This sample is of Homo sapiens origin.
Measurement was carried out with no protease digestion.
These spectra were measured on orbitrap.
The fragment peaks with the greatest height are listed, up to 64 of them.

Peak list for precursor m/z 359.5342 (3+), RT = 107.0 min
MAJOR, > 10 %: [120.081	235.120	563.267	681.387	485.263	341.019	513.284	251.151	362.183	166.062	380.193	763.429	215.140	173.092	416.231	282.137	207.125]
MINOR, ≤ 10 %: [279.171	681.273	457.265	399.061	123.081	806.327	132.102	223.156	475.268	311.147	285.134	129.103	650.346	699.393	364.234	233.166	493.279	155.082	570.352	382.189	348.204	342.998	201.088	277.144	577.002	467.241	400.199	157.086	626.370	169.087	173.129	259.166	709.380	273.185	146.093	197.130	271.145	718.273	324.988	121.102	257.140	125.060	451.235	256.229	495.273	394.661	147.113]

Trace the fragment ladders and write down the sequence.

At charge 3+, a precursor m/z of 359.5342 gives a neutral mass of 1075.581 Da.

y fragments, read from the C-terminus, starting with one water and one proton (19.018):
y1 132.102: +113.084 = L/I
y2 279.171: +147.069 = F
y3 416.231: +137.060 = H
y4 513.284: +97.053 = P
y5 626.370: +113.086 = L/I
y6 763.429: +137.059 = H
What remains between the final y ion and the whole peptide (MH+)? 313.16 = a gap, left open

b ions: N-terminus first, starting mass one proton (1.007):
b2 201.088: +200.081 = a gap, perhaps A + E, or C + P
b4 451.235: +250.147 = a gap, perhaps H + L/I

b 201.088 plus y 763.429 differs from the neutral mass plus two protons by 113.08 = L/I

Reading, N- to C-terminus: (200.081 Da)LHLPHFL (unresolved stretches are given as masses). Leu and Ile weigh the same, so both are written L.

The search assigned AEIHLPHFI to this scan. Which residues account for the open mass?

200.081: AE, 200.080 by calculation
Total: 1075.581 Da calculated, 1075.581 Da from the precursor.

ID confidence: near certain
Fragment matches:
imm(F): 120.081
y1: 132.102
a2: 173.092
b2: 201.088
y2: 279.171
int HLP: 348.204
int EIH-H2O: 362.183
int IHL: 364.234
int EIH: 380.193
int PHF: 382.189
y3: 416.231
b4: 451.235
int HLPH: 485.263
int EIHL: 493.279
y4-H2O: 495.273
y4: 513.284
y5: 626.370
y6: 763.429